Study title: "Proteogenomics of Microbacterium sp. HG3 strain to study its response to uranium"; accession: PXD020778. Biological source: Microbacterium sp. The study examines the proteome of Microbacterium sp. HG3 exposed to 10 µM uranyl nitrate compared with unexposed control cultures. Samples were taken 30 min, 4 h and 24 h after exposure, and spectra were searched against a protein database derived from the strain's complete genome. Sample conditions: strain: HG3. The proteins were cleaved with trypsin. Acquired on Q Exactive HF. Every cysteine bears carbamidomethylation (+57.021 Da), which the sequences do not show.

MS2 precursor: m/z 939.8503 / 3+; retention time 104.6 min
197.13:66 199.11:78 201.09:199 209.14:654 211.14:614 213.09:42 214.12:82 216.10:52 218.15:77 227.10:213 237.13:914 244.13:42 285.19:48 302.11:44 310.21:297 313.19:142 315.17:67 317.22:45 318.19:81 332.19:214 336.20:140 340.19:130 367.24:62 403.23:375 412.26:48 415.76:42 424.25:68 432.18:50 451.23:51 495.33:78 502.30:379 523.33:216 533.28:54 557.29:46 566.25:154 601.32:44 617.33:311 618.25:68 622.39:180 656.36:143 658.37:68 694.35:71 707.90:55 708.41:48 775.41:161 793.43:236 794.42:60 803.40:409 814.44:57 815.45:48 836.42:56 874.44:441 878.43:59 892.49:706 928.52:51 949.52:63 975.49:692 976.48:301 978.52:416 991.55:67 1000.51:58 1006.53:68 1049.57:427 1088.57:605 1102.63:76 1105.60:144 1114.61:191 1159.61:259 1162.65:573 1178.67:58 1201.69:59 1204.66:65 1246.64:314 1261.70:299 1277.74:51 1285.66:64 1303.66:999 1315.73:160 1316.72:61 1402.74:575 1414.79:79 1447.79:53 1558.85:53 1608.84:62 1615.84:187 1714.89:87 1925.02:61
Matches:
- HVVDDKVVPIVGGVVGSALTAWDVANAK as its M+1 isotope (prob. 0.90)
Modifications: none
Matched intensity: 70%
Bonds covered: 24 of 27
Precursor neutral mass: 2816.529 Da (M+1 peak)
Residues the ladder does not order: H1-V2, P9-I10, A27-K28
Assigned peaks:
ion	m/z
y13	1303.66
b2	237.13
b8	892.49
y9	975.49
a2	209.14
int. PI	211.14
y10	1088.57
y14	1402.74
y8	874.44
y7	803.40
y5	502.30
y4	403.23
y12	1246.64
y6	617.33
int. VPI	310.21
y11	1159.61
b7	793.43
int. PIVGGV	523.33
y3	332.19
y17	1615.84
b7-H2O	775.41
b13	1315.73
b5	566.25
int. VGGV	313.19
b3	336.20
y18	1714.89
int. VGG	214.12
b3-H2O	318.19
b14	1414.79
y2	218.15
b10	1102.63
b6	694.35
b13(2+)	658.37
int. PIVGG	424.25
y3-NH3	315.17
int. VP	197.13
y13-H2O	1285.66
int. PIVG	367.24
y20	1925.02
b11	1201.69
b14(2+)	707.90
y16	1558.85
int. GSA	216.10
b4	451.23
int. WD	302.11